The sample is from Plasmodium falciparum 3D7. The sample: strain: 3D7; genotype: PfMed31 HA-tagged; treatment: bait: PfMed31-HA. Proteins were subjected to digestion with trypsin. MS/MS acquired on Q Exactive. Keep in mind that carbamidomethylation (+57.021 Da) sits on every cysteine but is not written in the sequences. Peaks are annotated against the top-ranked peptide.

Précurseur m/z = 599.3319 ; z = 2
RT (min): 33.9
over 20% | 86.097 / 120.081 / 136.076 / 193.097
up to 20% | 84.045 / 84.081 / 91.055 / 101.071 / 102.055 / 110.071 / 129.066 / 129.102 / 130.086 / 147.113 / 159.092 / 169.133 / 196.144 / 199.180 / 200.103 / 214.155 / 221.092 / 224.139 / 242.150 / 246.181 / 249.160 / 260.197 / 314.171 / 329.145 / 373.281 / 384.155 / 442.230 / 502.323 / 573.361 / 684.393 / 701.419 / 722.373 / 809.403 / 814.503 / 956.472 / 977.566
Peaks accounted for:
| m/z | ion |
|---|---|
| 84.045 | imm E-H2O |
| 84.081 | imm K-NH3 |
| 86.097 | imm L/I |
| 101.071 | imm Q |
| 102.055 | imm E |
| 129.102 | y1-H2O |
| 130.086 | y1-NH3 |
| 136.076 | imm Y |
| 147.113 | y1 |
| 193.097 | a2 |
| 200.103 | internal QA |
| 214.155 | internal LQ-CO |
| 221.092 | b2 |
| 242.150 | internal LQ |
| 260.197 | y2 |
| 314.171 | internal AEI |
| 329.145 | internal QAE |
| 373.281 | y3 |
| 384.155 | b3 |
| 442.230 | internal LQAE |
| 502.323 | y4 |
| 573.361 | y5 |
| 684.393 | y6-NH3 |
| 701.419 | y6 |
| 814.503 | y7 |
| 977.566 | y8 |
Assignment: GYYLQAEILK (0.99)
Modifications: none | Error: +4.3 ppm | Bonds covered: 8 of 9 | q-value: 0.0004 | Neutral mass: 1196.649 Da